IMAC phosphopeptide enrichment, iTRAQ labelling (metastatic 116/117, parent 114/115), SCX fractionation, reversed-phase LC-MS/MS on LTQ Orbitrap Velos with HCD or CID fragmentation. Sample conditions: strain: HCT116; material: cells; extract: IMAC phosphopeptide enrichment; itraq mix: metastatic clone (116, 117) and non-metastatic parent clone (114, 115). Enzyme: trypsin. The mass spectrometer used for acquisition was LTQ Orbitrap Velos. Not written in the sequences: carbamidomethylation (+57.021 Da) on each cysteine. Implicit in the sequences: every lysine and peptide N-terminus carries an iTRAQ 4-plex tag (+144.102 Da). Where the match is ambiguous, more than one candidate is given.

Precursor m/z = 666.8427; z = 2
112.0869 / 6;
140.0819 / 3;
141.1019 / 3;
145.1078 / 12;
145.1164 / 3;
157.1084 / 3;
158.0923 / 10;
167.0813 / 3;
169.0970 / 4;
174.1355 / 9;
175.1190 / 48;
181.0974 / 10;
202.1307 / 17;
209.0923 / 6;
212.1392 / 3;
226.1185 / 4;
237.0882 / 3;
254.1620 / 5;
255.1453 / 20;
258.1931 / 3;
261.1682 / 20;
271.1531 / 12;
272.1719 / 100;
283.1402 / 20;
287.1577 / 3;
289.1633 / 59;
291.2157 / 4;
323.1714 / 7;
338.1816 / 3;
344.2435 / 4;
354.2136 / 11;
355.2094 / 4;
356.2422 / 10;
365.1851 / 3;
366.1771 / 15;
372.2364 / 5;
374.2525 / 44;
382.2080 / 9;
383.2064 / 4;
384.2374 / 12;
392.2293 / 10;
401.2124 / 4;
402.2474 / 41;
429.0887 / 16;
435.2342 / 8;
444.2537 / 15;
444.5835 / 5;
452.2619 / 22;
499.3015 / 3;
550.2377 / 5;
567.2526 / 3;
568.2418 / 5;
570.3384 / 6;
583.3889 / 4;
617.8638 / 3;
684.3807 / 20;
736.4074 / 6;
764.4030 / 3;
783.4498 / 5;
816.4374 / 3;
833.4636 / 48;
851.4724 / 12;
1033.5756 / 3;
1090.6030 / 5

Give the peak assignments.
175.1190  y1 +R
272.1719  y2 +P
550.2377  y4 +PT(ph)
202.1307  b1 +G
289.1633  b2 +S
402.2474  b3 +L
499.3015  b4 +P
570.3384  b5 +A
684.3807  b6 +N
783.4498  b7 +V
157.1084  y1-H2O
158.0923  y1-NH3
254.1620  y2-H2O
255.1453  y2-NH3
355.2094  y3-H3PO4
452.2619  y4-H3PO4
736.4074  y7-H3PO4
833.4636  y8-H3PO4
1033.5756  y10-H3PO4
271.1531  b2-H2O
384.2374  b3-H2O
174.1355  a1
261.1682  a2
374.2525  a3
141.1019  PA-CO internal
169.0970  PA internal
283.1402  PAN internal
382.2080  PANV internal
112.0869  immonium R-NH3
145.1078  intact tag
383.2064  PANV internal iso1

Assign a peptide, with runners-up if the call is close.
- GSLPANVPT(ph)PR	almost certain

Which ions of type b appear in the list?
b1, b2, b3, b4, b5, b6 and b7.

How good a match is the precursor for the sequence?
The mass error is -0.9 ppm, as the calculated m/z is 666.8433.

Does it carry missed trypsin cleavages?
No.